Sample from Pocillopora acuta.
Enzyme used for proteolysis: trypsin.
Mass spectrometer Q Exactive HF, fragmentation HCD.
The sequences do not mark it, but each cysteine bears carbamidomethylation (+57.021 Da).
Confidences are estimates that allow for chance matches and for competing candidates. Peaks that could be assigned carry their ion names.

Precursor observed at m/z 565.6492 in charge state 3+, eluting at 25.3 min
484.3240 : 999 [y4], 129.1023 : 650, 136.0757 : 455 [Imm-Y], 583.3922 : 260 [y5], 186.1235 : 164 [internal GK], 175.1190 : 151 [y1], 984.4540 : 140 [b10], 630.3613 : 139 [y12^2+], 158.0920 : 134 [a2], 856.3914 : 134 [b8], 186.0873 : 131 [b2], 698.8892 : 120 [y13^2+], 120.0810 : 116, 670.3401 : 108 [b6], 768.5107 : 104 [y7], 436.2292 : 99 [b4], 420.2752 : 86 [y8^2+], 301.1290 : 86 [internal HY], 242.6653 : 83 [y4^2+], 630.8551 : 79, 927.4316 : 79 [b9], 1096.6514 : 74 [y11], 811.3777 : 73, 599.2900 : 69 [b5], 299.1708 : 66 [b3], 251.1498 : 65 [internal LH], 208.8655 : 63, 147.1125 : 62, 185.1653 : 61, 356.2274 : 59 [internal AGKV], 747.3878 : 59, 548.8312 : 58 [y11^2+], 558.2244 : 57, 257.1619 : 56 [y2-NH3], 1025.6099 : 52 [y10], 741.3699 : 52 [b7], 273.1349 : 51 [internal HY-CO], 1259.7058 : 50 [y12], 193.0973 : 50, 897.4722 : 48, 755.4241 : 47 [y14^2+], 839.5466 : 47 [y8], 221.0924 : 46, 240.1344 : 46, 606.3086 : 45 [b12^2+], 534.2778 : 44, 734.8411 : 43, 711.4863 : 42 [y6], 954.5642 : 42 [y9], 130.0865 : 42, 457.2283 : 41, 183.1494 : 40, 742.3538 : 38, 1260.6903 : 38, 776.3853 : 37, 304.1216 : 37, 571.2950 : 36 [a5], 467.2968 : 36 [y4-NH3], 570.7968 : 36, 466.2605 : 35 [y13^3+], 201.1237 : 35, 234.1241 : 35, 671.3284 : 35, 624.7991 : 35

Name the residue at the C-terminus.
It is arginine (R).

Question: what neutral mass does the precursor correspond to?
1693.926 Da, obtained as 3 × (m/z − 1.00728).

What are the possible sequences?
NALHYAADAGKVPIVR
How sure: secure, 99%